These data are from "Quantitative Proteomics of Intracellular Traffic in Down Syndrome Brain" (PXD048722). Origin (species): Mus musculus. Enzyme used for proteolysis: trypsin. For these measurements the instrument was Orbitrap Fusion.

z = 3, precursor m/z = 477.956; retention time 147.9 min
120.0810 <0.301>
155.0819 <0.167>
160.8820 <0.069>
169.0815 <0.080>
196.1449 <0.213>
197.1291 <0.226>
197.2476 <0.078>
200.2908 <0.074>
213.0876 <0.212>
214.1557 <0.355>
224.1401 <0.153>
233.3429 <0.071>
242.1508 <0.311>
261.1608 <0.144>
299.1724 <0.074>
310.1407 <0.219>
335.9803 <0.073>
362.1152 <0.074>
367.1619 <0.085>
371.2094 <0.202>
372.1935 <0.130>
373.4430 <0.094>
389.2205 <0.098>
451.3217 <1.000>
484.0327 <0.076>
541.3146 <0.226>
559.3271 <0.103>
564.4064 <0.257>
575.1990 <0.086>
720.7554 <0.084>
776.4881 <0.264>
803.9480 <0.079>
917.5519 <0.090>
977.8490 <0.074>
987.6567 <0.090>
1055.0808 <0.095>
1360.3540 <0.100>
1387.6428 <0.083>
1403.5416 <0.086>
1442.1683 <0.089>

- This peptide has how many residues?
  It has 10 residues.

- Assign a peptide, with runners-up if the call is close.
  1) QIFIGPPDIK(tmtpro) 0.99

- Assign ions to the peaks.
  120.0810: imm(F) | 155.0819: GP internal | 213.0876: PD internal | 214.1557: a2 | 224.1401: b2-H2O | 242.1508: b2 | 261.1608: IF internal | 310.1407: PPD internal | 367.1619: GPPD internal | 371.2094: b3-H2O | 372.1935: b3-NH3 | 389.2205: b3 | 451.3217: y1 | 541.3146: b5-H2O | 559.3271: b5 | 564.4064: y2 | 776.4881: y4

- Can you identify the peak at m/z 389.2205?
  m/z 389.2205 corresponds to b3, i.e. the first 3 residues (QIF), charge 1+.

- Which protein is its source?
  Mitochondrial inner membrane m-AAA protease component AFG3L2 (Afg3l2, Q8JZQ2), residues 471 to 480.

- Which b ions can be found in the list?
  b2, b3 and b5.